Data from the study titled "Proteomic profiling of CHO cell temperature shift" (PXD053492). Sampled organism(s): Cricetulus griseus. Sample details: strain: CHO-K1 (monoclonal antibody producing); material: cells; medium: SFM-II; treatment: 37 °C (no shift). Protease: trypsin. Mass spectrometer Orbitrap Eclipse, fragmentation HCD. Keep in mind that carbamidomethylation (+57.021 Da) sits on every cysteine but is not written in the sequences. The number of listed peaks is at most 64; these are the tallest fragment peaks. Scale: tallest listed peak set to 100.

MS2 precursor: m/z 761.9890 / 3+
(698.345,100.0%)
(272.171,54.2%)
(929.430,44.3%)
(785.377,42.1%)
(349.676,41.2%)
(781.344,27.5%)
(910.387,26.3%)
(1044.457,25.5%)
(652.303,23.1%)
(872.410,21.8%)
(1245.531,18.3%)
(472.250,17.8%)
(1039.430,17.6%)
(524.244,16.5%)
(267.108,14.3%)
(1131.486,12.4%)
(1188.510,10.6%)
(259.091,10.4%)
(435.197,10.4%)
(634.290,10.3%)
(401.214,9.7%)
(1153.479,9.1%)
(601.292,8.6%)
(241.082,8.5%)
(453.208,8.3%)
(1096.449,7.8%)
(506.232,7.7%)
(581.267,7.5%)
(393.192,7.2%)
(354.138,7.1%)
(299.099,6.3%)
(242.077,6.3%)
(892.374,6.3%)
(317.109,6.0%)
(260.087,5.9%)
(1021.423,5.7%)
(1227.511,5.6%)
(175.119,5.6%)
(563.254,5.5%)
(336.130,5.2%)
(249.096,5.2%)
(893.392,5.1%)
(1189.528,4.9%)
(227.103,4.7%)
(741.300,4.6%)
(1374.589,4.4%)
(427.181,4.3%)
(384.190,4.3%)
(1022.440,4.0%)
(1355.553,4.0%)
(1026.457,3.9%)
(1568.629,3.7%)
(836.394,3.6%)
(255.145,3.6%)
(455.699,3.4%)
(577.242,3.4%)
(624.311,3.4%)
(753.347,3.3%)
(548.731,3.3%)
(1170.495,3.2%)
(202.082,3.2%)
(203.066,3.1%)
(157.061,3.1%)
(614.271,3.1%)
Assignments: 175.119 y1 +R | 272.171 y2 +P | 401.214 y3 +E | 472.250 y4 +A | 601.292 y5 +E | 698.345 y6 +P | 349.676 y6(2+) | 785.377 y7 +S | 393.192 y7(2+) | 872.410 y8 +S | 929.430 y9 +G | 1044.457 y10 +D | 1131.486 y11 +S | 1188.510 y12 +G | 1245.531 y13 +G | 267.108 b2 +EH | 354.138 b3 +S | 453.208 b4 +V | 524.244 b5 +A | 581.267 b6 +G | 652.303 b7 +A | 781.344 b8 +E | 910.387 b9 +E | 455.699 b9(2+) | 1039.430 b10 +E | 1096.449 b11 +G | 548.731 b11(2+) | 1153.479 b12 +G | 577.242 b12(2+) | 255.145 y2-17 | 384.190 y3-17 | 1170.495 y12-18 | 1227.511 y13-18 | 249.096 b2-18 | 336.130 b3-18 | 435.197 b4-18 | 506.232 b5-18 | 563.254 b6-18 | 634.290 b7-18 | 892.374 b9-18 | 1021.423 b10-18 | 624.311 a7 | 753.347 a8 | 202.082 int GGS | 203.066 int SD | 227.103 int PE | 241.082 int EE-18 | 242.077 int GSD-18 | 259.091 int EE | 260.087 int GSD | 317.109 int GGSD | 427.181 int PEAE
Match: EHSVAGAEEEGGSDGSSPEAEPR (prob. 99%)
PTMs: none
Matched intensity: 93%
Bonds covered: 21 of 22